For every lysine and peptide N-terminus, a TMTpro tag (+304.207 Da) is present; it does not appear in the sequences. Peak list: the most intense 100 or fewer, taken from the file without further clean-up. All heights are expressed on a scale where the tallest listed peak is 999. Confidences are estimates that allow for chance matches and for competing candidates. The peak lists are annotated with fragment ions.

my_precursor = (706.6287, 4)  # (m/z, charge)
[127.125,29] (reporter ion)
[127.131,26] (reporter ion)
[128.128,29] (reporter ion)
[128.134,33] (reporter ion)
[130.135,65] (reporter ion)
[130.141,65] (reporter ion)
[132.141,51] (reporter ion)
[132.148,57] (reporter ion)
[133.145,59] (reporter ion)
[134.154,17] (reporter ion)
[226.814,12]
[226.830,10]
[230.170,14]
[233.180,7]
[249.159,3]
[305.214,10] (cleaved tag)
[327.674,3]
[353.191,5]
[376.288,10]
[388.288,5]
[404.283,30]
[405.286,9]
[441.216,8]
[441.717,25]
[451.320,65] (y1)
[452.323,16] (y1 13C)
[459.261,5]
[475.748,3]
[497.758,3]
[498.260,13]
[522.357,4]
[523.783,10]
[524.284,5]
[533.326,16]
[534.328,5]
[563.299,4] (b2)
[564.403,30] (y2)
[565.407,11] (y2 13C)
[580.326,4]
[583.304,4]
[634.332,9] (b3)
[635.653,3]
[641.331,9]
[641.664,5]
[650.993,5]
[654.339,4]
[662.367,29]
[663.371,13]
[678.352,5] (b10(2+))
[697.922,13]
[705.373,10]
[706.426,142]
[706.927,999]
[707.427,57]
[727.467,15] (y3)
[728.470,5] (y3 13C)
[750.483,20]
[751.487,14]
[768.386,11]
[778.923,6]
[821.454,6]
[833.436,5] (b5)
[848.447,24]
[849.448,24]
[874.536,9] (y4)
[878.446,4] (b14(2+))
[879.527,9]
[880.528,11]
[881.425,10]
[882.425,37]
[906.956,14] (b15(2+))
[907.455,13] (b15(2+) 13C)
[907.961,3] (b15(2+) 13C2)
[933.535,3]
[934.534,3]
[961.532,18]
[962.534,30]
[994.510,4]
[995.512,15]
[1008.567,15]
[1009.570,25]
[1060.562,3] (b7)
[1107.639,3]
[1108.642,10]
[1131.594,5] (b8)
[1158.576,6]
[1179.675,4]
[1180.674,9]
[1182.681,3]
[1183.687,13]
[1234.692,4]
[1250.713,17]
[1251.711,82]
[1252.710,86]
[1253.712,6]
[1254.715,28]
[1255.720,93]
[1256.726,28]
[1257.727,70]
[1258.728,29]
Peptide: EEAAQQVAHSLTGEGHFYIK 0.90
Modified residues: only the fixed ones; Elemental formula: C114[13C]14H197N29[15N]4O38; Calculated monoisotopic mass: 2822.4848 Da; Precursor error: +0.3 ppm; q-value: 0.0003; Species: Bdellovibrio bacteriovorus; Measured neutral mass: 2822.486 Da; Order not shown by the fragments: E1-E2, A4-Q5, Q6-V7, H9-S10, L11-E14

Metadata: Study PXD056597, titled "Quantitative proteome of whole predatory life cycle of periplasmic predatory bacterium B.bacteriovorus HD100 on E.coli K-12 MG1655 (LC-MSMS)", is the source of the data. The sample material stems from Bdellovibrio bacteriovorus HD100. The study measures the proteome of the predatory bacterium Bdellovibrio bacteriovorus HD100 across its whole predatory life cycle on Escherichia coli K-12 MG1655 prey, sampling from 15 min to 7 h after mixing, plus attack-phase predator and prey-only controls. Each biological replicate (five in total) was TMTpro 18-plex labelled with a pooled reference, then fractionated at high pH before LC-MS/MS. Digestion protease: trypsin. Instrument of acquisition: Orbitrap Fusion Lumos.